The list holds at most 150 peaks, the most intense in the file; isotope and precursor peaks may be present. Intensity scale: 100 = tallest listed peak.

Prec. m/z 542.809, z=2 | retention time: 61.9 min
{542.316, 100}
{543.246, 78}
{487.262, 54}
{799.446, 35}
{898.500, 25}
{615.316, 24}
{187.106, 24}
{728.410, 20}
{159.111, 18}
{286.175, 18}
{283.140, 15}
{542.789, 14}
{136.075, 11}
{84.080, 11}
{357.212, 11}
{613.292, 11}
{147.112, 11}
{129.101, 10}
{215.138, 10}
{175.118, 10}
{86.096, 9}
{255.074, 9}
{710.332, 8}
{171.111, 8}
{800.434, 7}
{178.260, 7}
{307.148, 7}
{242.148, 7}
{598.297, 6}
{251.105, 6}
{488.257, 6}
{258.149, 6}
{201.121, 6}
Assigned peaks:
175.12  y1 +R
487.26  y5
615.32  y6 +Q
728.41  y7 +L
799.45  y8 +A
898.50  y9 +V
187.11  b2 +SV
286.18  b3 +V
357.21  b4 +A
598.30  y6-17
159.11  a2
171.11  VA internal
242.15  LQ internal
283.14  QPG internal
86.10  L/I immonium
Leading candidate: SVVALQPGSAR - confident, 99%
Modifications: none
Monoisotopic mass: 1083.6037 Da
Explained intensity: 47%
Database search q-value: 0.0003
Precursor neutral mass: 1083.603 Da
Residues the ladder does not order: S1-V2, P7-A10

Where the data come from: The sample was digested using trypsin. Fragmentation was carried out by HCD.